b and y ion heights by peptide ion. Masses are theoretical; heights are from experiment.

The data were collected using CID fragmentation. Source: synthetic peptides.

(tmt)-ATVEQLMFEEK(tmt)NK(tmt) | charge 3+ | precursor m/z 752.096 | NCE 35
(1407.7028 16.1%) <b10>
(1383.7706 12.9%) <y7>
(1278.6602 22.6%) <b9>
(1252.7301 19.4%) <y6>
(1149.6176 12.9%) <b8>
(1105.6617 19.4%) <y5>
(1002.5491 29.0%) <b7>
(977.5396 100.0%) <y12++>
(976.6191 22.6%) <y4>
(940.0054 58.1%) <b12++>
(927.0158 41.9%) <y11++>
(882.9839 25.8%) <b11++>
(877.4816 29.0%) <y10++>
(871.5087 45.2%) <b6>
(847.5765 19.4%) <y3>
(812.9603 48.4%) <y9++>
(758.4246 38.7%) <b5>
(692.3890 48.4%) <y7++>
(630.3660 48.4%) <b4>
(626.8687 48.4%) <y6++>
(553.3345 25.8%) <y5++>
(501.3234 29.0%) <b3>
(490.3187 35.5%) <y2>
(488.8132 74.2%) <y4++>
(424.2919 48.4%) <y3++>
(402.2550 19.4%) <b2>
(376.2757 22.6%) <y1>
(301.2073 19.4%) <b1>

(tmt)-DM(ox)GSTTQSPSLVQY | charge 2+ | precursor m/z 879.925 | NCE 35
(1449.7092 80.5%) <b12>
(1350.6409 36.6%) <b11>
(1237.5568 7.3%) <b10>
(1123.5630 2.4%) <y10>
(1053.4720 90.2%) <b8>
(1022.5153 7.3%) <y9>
(966.4400 100.0%) <b7>
(921.4677 7.3%) <y8>
(838.3814 17.1%) <b6>
(793.4091 63.4%) <y7>
(737.3337 12.2%) <b5>
(706.3770 56.1%) <y6>
(636.2861 7.3%) <b4>
(609.3243 36.6%) <y5>
(522.2922 12.2%) <y4>
(409.2082 17.1%) <y3>
(345.1971 4.9%) <b1>
(310.1397 14.6%) <y2>

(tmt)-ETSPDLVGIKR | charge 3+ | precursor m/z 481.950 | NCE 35
(1028.5461 1.0%) <b8>
(971.5247 3.0%) <b7>
(897.5516 1.0%) <y8>
(872.4563 28.0%) <b6>
(800.4988 2.0%) <y7>
(759.3722 61.0%) <b5>
(685.4719 6.0%) <y6>
(644.3453 26.0%) <b4>
(635.3662 16.0%) <b10++>
(572.3879 41.0%) <y5>
(547.2925 28.0%) <b3>
(543.3193 3.0%) <y10++>
(492.7955 14.0%) <y9++>
(473.3195 100.0%) <y4>
(460.2605 18.0%) <b2>
(449.2794 17.0%) <y8++>
(416.2980 12.0%) <y3>
(400.7531 2.0%) <y7++>
(359.2128 2.0%) <b1>
(343.2396 25.0%) <y6++>
(303.2139 6.0%) <y2>
(286.6976 17.0%) <y5++>
(237.1634 10.0%) <y4++>
(175.1190 14.0%) <y1>

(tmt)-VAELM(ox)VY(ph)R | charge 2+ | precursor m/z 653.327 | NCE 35
(1131.5359 27.0%) <b7>
(977.4162 61.0%) <y7>
(906.3791 14.0%) <y6>
(888.5062 43.0%) <b6>
(789.4378 30.0%) <b5>
(777.3365 55.0%) <y5>
(664.2524 13.0%) <y4>
(642.4024 35.0%) <b4>
(529.3184 100.0%) <b3>
(517.2170 15.0%) <y3>
(489.2117 3.0%) <y7++>
(418.1486 18.0%) <y2>
(400.2757 36.0%) <b2>
(329.2386 60.0%) <b1>

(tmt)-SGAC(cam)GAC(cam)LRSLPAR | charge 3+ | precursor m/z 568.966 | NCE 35
(1006.4648 3.0%) <b8>
(893.3807 9.0%) <b7>
(812.5101 1.0%) <y7>
(765.8895 100.0%) <b13++>
(733.3500 19.0%) <b6>
(730.3710 24.0%) <b12++>
(699.4260 3.0%) <y6>
(694.8479 18.0%) <y13++>
(681.8446 44.0%) <b11++>
(666.3372 8.0%) <y12++>
(662.3129 12.0%) <b5>
(630.8186 4.0%) <y11++>
(625.3026 26.0%) <b10++>
(605.2914 8.0%) <b4>
(581.7866 10.0%) <b9++>
(550.8033 22.0%) <y10++>
(543.3250 43.0%) <y5>
(522.2925 5.0%) <y9++>
(486.7740 5.0%) <y8++>
(456.2929 8.0%) <y4>
(445.2608 10.0%) <b3>
(406.7587 7.0%) <y7++>
(374.2237 3.0%) <b2>
(350.2166 2.0%) <y6++>
(343.2088 11.0%) <y3>
(317.2022 5.0%) <b1>
(246.1561 2.0%) <y2>
(175.1190 11.0%) <y1>

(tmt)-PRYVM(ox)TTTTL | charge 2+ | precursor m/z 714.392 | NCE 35
(1195.6343 8.0%) <b8>
(1094.5865 8.0%) <b7>
(993.5389 4.0%) <b6>
(745.4558 4.0%) <b4>
(683.3280 100.0%) <y6>
(648.8446 44.0%) <b9++>
(598.3207 32.0%) <b8++>
(547.7969 12.0%) <b7++>

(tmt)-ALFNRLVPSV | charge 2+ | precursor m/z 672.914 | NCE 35
(1044.6200 78.0%) <y9>
(1043.6564 100.0%) <b7>
(944.5879 8.0%) <b6>
(931.5359 23.0%) <y8>
(831.5038 5.0%) <b5>
(784.4676 9.0%) <y7>
(675.4027 1.0%) <b4>
(614.3742 44.0%) <b9++>
(570.8582 12.0%) <b8++>
(561.3598 12.0%) <b3>
(522.8137 70.0%) <y9++>
(522.3318 84.0%) <b7++>
(514.3235 6.0%) <y5>
(472.7976 30.0%) <b6++>
(416.2556 32.0%) <b5++>
(414.2914 17.0%) <b2>
(401.2395 4.0%) <y4>
(302.1711 49.0%) <y3>
(301.2073 17.0%) <b1>
(205.1183 3.0%) <y2>

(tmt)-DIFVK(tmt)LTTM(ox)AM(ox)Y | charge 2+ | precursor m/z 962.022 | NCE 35
(1594.9279 2.7%) <b10>
(1578.8473 5.5%) <y11>
(1523.8907 4.1%) <b9>
(1465.7632 5.5%) <y10>
(1376.8553 11.0%) <b8>
(1318.6948 13.7%) <y9>
(1275.8077 17.8%) <b7>
(1219.6263 13.7%) <y8>
(1174.7600 20.5%) <b6>
(1061.6759 24.7%) <b5>
(871.4853 76.7%) <b11++>
(862.3685 31.5%) <y7>
(797.9676 100.0%) <b10++>
(789.9273 9.6%) <y11++>
(762.4490 50.7%) <b9++>
(749.2844 11.0%) <y6>
(733.3853 8.2%) <y10++>
(704.4180 26.0%) <b4>
(688.9313 34.3%) <b8++>
(659.8511 9.6%) <y9++>
(648.2368 16.4%) <y5>
(638.4075 20.5%) <b7++>
(610.3168 1.4%) <y8++>
(605.3496 27.4%) <b3>
(587.8837 11.0%) <b6++>
(547.1891 4.1%) <y4>
(458.2812 13.7%) <b2>
(400.1537 4.1%) <y3>
(345.1971 17.8%) <b1>
(329.1166 4.1%) <y2>

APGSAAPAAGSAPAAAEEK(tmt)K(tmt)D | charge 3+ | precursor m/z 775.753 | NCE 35
(1416.8098 1.0%) <y9>
(1079.0812 4.0%) <y19++>
(1050.5706 1.0%) <y18++>
(1007.0545 4.0%) <y17++>
(971.5359 15.0%) <y16++>
(936.0174 100.0%) <y15++>
(887.4910 4.0%) <y14++>
(851.9724 7.0%) <y13++>
(816.4539 16.0%) <y12++>
(787.9431 3.0%) <y11++>
(751.3734 1.0%) <b10>
(744.4271 15.0%) <y10++>
(708.9086 8.0%) <y9++>
(694.3519 3.0%) <b9>
(660.3822 2.0%) <y8++>
(624.8636 5.0%) <y7++>
(623.3148 1.0%) <b8>
(589.3451 1.0%) <y6++>
(491.3027 2.0%) <y2>
(455.2249 5.0%) <b6>
(384.1878 2.0%) <b5>

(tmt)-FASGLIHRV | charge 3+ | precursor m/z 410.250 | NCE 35
(818.4974 12.0%) <b6>
(705.4133 94.0%) <b5>
(694.4359 3.0%) <y6>
(637.4144 4.0%) <y5>
(592.3292 94.0%) <b4>
(556.3323 3.0%) <b8++>
(535.3077 10.0%) <b3>
(524.3303 92.0%) <y4>
(478.2818 8.0%) <b7++>
(448.2757 7.0%) <b2>
(391.2376 3.0%) <y7++>
(377.2386 100.0%) <b1>
(347.7216 11.0%) <y6++>
(319.2108 11.0%) <y5++>
(274.1874 19.0%) <y2>
(262.6688 43.0%) <y4++>
(206.1268 27.0%) <y3++>

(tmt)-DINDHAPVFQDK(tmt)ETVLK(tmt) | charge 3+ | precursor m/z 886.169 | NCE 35
(1762.0515 3.0%) <y11>
(1565.9303 2.0%) <y9>
(1481.7222 18.0%) <b11>
(1418.8619 1.0%) <y8>
(1366.6953 2.0%) <b10>
(1290.8033 3.0%) <y7>
(1238.6367 3.0%) <b9>
(1175.7764 10.0%) <y6>
(1156.6544 12.0%) <y16++>
(1141.1151 5.0%) <b16++>
(1100.1123 7.0%) <y15++>
(1091.5682 9.0%) <b8>
(1084.5730 10.0%) <b15++>
(1043.0908 8.0%) <y14++>
(1035.0388 6.0%) <b14++>
(992.4999 2.0%) <b7>
(985.5774 100.0%) <y13++>
(984.5150 8.0%) <b13++>
(919.9937 6.0%) <b12++>
(917.0479 30.0%) <y12++>
(895.4471 19.0%) <b6>
(881.5294 1.0%) <y11++>
(833.0030 26.0%) <y10++>
(824.4100 26.0%) <b5>
(818.5185 6.0%) <y5>
(783.4688 18.0%) <y9++>
(741.3647 5.0%) <b11++>
(709.9346 6.0%) <y8++>
(689.4759 20.0%) <y4>
(687.3511 78.0%) <b4>
(683.8513 3.0%) <b10++>
(645.9053 6.0%) <y7++>
(588.4282 68.0%) <y3>
(572.3242 6.0%) <b3>
(546.2878 3.0%) <b8++>
(496.7536 1.0%) <b7++>
(489.3598 13.0%) <y2>
(458.2812 5.0%) <b2>
(448.2272 2.0%) <b6++>
(412.7086 3.0%) <b5++>
(376.2757 19.0%) <y1>
(345.1971 10.0%) <b1>

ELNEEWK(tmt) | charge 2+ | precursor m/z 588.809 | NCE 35
(934.4832 6.0%) <y5>
(820.4402 11.0%) <y4>
(801.3414 15.0%) <b6>
(691.3976 31.0%) <y3>
(615.2620 18.0%) <b5>
(562.3550 100.0%) <y2>
(524.2872 11.0%) <y6++>
(486.2195 8.0%) <b4>
(467.7452 33.0%) <y5++>
(376.2757 86.0%) <y1>
(357.1768 3.0%) <b3>
(243.1339 2.0%) <b2>

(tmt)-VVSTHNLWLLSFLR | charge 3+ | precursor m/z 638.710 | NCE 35
(1161.6779 9.0%) <y9>
(1047.6350 14.0%) <y8>
(980.5726 2.0%) <b7>
(934.5509 53.0%) <y7>
(870.5059 2.0%) <b13++>
(867.4886 2.0%) <b6>
(793.4461 2.0%) <y13++>
(753.4457 8.0%) <b5>
(748.4716 49.0%) <y6>
(740.4297 3.0%) <b11++>
(696.9137 15.0%) <b10++>
(649.8720 2.0%) <y10++>
(616.3867 25.0%) <b4>
(583.8296 46.0%) <b8++>
(581.3426 1.0%) <y9++>
(524.3211 4.0%) <y8++>
(522.3035 27.0%) <y4>
(515.3391 5.0%) <b3>
(490.7899 63.0%) <b7++>
(467.7791 2.0%) <y7++>
(435.2714 12.0%) <y3>
(434.2479 100.0%) <b6++>
(428.3070 3.0%) <b2>
(377.2265 25.0%) <b5++>
(329.2386 2.0%) <b1>
(288.2030 2.0%) <y2>